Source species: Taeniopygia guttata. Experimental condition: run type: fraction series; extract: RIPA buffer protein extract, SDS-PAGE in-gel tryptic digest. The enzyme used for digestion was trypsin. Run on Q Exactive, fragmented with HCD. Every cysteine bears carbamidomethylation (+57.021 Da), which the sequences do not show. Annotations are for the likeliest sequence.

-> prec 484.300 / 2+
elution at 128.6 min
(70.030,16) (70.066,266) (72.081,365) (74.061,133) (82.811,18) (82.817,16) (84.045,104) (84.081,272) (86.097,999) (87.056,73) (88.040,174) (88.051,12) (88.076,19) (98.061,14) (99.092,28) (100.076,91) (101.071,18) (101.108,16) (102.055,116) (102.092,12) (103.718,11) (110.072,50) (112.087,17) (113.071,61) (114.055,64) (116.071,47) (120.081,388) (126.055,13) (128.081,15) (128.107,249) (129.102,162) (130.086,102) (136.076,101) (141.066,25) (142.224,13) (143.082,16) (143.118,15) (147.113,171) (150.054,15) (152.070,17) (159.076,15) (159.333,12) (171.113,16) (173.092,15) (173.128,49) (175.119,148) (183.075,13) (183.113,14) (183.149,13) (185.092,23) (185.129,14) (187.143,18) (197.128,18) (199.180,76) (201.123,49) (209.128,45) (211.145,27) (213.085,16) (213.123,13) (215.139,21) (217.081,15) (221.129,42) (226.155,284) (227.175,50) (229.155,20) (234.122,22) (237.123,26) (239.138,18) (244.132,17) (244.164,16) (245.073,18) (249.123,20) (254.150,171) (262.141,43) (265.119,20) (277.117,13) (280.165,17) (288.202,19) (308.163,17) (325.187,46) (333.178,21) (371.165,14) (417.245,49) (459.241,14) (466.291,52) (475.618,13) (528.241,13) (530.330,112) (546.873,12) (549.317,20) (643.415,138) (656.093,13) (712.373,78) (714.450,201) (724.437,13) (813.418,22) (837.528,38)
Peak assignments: y1 (175.119), y3 (417.245), y4 (530.330), y5 (643.415), y6 (714.450), b1 (141.066), b2 (254.150), b3 (325.187), b2-NH3 (237.123), b3-NH3 (308.163), a1 (113.071), a2 (226.155), immonium E-H2O (84.045), immonium L/I (86.097), immonium N (87.056), immonium E (102.055), immonium R-NH3 (112.087)
Assignment: [+26.0157]-NLALIIER
Reliability: 85%
Other contenders: -
Cleavages seen: 6 of 7
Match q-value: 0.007
Precursor neutral mass: 966.585 Da
Stretches of unproven order: I6-E7